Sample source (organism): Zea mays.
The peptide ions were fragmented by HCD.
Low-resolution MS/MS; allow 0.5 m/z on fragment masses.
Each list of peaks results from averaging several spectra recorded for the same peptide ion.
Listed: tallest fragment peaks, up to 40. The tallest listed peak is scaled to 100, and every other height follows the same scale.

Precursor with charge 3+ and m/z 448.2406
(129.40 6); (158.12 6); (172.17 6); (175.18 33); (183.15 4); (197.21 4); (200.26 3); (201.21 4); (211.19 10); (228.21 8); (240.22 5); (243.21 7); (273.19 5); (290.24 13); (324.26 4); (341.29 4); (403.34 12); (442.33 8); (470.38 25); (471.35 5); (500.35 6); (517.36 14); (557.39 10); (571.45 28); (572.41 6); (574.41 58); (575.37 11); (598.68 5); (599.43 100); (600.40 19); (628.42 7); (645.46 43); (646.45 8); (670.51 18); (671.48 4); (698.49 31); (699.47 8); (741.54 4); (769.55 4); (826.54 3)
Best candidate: ARLEEVAGNIDR, 0.99
PTMs: none | Chemical formula: C55H95N19O20 | Stretches of unproven order: A1-R2
Explained peaks:
* 175.18 = y1
* 290.24 = y2
* 403.34 = y3
* 517.36 = y4
* 574.41 = y5
* 645.46 = y6
* 228.21 = b2
* 341.29 = b3
* 470.38 = b4
* 599.43 = b5
* 698.49 = b6
* 769.55 = b7
* 826.54 = b8
* 273.19 = y2-NH3
* 500.35 = y4-NH3
* 557.39 = y5-NH3
* 211.19 = b2-NH3
* 324.26 = b3-NH3
* 200.26 = a2
* 571.45 = a5
* 670.51 = a6
* 471.35 = b4 iso1
* 575.37 = y5 iso1
* 600.40 = b5 iso1
* 646.45 = y6 iso1
* 699.47 = b6 iso1